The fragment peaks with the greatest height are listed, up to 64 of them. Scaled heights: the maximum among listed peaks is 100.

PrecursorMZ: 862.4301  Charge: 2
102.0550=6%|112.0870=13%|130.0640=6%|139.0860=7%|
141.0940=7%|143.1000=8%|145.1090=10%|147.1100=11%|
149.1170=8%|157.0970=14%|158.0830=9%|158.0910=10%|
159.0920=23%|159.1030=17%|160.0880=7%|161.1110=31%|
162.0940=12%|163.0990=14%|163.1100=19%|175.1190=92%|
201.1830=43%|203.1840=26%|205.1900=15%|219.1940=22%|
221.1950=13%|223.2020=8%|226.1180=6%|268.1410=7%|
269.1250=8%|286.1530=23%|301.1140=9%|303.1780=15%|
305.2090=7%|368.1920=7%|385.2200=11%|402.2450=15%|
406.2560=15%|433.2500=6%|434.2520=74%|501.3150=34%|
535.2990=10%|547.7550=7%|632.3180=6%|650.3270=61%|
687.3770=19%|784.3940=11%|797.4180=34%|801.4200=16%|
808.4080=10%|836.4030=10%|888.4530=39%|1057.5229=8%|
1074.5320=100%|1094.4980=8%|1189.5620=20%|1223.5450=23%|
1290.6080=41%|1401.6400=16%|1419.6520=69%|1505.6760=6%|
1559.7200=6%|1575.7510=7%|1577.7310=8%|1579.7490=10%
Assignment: (+304.21)-ETDWSNGEVVQR [99%]
Modified residues: an iTRAQ 8-plex tag on the N-terminus
Formula: C66[13C]7H114N21[15N]O26
Bond coverage: 11 of 11
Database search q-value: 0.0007
Source protein: Uncharacterized protein (PTTT1_LOCUS22471, A0A8J9X4Q4)
Interpreted peaks: y1 at 175.1190, y2 at 303.1780, y3 at 402.2450, y4 at 501.3150, y6 at 687.3770, y7 at 801.4200, y8 at 888.4530, y9 at 1074.5320, y10 at 1189.5620, y11 at 1290.6080, b1 at 434.2520, b2 at 535.2990, b3 at 650.3270, b4 at 836.4030, b7 at 1094.4980, b8 at 1223.5450, y1-NH3 at 158.0910, y2-NH3 at 286.1530, y3-NH3 at 385.2200, y7-NH3 at 784.3940, b3-H2O at 632.3180, a1 at 406.2560, a4 at 808.4080, NGE internal at 301.1140, imm(E) at 102.0550, imm(R-NH3) at 112.0870, imm(W) at 159.0920

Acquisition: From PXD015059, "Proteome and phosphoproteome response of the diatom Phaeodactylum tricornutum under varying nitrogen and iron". Organism(s): Phaeodactylum tricornutum. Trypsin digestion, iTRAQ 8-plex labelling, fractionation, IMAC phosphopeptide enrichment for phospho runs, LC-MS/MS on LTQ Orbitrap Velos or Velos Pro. Recorded for this sample: material: cells. The digest was prepared with trypsin. The instrument in this experiment was LTQ Orbitrap Velos.